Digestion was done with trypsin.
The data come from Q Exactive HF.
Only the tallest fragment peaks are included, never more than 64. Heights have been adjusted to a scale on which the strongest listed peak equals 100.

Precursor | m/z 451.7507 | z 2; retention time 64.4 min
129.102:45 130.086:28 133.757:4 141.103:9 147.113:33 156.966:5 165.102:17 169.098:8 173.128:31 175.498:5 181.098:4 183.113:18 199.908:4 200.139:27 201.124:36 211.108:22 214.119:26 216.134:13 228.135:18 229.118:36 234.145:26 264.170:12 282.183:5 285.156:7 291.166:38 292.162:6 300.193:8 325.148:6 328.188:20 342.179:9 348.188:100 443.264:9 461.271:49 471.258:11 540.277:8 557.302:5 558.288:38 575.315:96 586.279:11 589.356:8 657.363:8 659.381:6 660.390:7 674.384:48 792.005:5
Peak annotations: 147.113 -> y1 +K | 461.271 -> y4 +KEG | 575.315 -> y5 +N | 674.384 -> y6 +V | 229.118 -> b2 +ID | 328.188 -> b3 +V | 129.102 -> y1-H2O | 130.086 -> y1-NH3 | 443.264 -> y4-H2O | 557.302 -> y5-H2O | 558.288 -> y5-NH3 | 657.363 -> y6-NH3 | 211.108 -> b2-H2O | 201.124 -> a2 | 300.193 -> a3 | 214.119 -> int. VN | 471.258 -> int. VNKE
ID: IDVNKEGK
Match confidence: 0.60
Measured neutral mass: 901.487 Da